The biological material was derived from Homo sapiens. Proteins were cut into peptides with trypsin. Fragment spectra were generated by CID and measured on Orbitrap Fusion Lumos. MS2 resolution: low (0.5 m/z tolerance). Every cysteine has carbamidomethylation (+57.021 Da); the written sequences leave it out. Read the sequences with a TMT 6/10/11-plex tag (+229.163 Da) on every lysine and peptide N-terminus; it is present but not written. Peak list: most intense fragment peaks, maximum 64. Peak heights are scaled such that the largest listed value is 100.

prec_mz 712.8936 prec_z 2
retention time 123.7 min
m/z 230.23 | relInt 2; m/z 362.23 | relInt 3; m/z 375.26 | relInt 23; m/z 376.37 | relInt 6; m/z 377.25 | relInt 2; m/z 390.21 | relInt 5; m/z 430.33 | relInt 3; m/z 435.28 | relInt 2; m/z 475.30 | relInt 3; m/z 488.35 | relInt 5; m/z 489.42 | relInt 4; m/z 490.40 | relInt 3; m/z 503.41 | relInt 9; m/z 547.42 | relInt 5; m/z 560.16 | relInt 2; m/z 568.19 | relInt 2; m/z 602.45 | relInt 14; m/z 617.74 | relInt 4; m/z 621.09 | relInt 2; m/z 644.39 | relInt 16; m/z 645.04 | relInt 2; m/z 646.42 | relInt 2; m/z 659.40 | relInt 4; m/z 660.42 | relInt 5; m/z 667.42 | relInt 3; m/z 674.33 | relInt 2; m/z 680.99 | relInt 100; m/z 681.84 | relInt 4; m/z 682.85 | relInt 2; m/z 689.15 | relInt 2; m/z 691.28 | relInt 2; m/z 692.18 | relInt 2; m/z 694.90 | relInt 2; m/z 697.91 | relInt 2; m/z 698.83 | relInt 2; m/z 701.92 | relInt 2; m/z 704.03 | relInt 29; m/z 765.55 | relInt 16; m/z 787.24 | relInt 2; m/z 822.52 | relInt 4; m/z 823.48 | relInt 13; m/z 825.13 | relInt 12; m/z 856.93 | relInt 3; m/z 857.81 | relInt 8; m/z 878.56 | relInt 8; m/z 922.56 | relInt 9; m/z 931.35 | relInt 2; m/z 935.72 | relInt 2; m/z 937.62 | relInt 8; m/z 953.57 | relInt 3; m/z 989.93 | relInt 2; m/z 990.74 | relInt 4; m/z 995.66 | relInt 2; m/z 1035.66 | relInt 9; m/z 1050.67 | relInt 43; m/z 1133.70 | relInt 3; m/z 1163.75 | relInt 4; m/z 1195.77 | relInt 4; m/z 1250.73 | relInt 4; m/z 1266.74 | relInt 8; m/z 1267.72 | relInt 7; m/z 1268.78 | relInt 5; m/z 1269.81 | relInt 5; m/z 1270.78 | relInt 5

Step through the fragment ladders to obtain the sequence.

The precursor ion at m/z 712.8936 carries charge 2+, so its neutral mass is 1423.773 Da.

y series, read from the C-terminus, beginning at water plus a proton (19.018):
y? 375.26: +356.24 = an open gap
y? 547.42: +172.16 = tentatively A + T, or D + G, order unknown
y? 660.42: +113.00 = L/I
y? 823.48: +163.06 = Y
y? 922.56: +99.08 = V
y? 1035.66: +113.10 = L/I
Between the last y ion and the whole peptide (MH+): 389.12 = C(+57.02) with the terminal +229.16

Start at 1.007 (a proton) and follow the b series from the N-terminus:
b1 390.21: +389.20 = C(+57.02) with the terminal +229.16
b2 503.41: +113.20 = L/I
b3 602.45: +99.04 = V
b4 765.55: +163.10 = Y
b5 878.56: +113.01 = L/I
b6 935.72: +57.16 = G
b7 1050.67: +114.95 = D
b8 1163.75: +113.08 = L/I
b9 1250.73: +86.98 = S
Whole peptide (MH+, less water) minus the last b ion: 156.04 = R

The peptide comes out as CLVYLGDLSR, calculated mass 1423.770 Da. Caveat: nothing in these steps tells L from I.

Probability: 99%
Labelled peaks: 375.26 y3, 547.42 y5, 660.42 y6, 823.48 y7, 922.56 y8, 1035.66 y9, 390.21 b1, 503.41 b2, 602.45 b3, 765.55 b4, 878.56 b5, 935.72 b6, 1050.67 b7, 1163.75 b8, 1250.73 b9, 362.23 a1, 475.30 a2, 704.03 precursor-H2O^2, 376.37 y3 iso1